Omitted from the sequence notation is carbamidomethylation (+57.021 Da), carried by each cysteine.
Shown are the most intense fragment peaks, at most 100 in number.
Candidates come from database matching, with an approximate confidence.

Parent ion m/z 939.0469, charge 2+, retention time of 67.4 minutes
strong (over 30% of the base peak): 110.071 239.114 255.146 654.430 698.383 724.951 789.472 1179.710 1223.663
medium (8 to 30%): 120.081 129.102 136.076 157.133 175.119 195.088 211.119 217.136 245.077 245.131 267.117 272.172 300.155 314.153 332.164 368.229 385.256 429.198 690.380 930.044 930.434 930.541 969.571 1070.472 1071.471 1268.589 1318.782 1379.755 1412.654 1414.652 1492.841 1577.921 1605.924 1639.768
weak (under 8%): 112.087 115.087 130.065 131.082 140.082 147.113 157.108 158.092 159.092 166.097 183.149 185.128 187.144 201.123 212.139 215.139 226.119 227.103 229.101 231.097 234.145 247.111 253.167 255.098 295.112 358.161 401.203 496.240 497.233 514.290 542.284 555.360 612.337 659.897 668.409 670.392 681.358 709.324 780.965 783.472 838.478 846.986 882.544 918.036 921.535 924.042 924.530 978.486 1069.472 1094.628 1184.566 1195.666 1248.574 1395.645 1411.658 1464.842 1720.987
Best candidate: ALDEIRPISVEVGILPR (99%)
Elemental formula: C84H145N23O25
Calculated mass: 1876.0782 Da
Precursor error: +0.6 ppm
Explained intensity: 63%
Cleavages seen: 14 of 16
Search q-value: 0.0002
Precursor neutral mass: 1876.079 Da
Fragment ions:
ion	m/z
y11	1179.710
y14++	789.472
y13++	724.951
y2-NH3	255.146
b6	698.383
y6	654.430
b11	1223.663
y2	272.172
y1	175.119
b4	429.198
parent-NH3++	930.541
b13	1379.755
b15	1605.924
y9	969.571
y12-NH3	1318.782
parent-H2O++	930.044
b14	1492.841
y3-NH3	368.229
b3	300.155
internal DE	245.077
a2	157.133
a15	1577.921
y3	385.256
b13++	690.380
y15++	846.986
R-NH3 immonium	112.087
b2	185.128
b11++	612.337
b6-NH3	681.358
y12++	668.409
y5	555.360
a14	1464.842
y12-NH3++	659.897
y7	783.472
b5	542.284
a5	514.290
internal LDE	358.161
y1-H2O	157.108
a11	1195.666
y15-NH3++	838.478
a4	401.203
y8	882.544
y14-NH3++	780.965
a6	670.392
b10	1094.628
internal IS	201.123
y1-NH3	158.092

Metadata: The enzyme used for digestion was trypsin. Mass spectrometer Orbitrap Exploris 480, fragmentation HCD.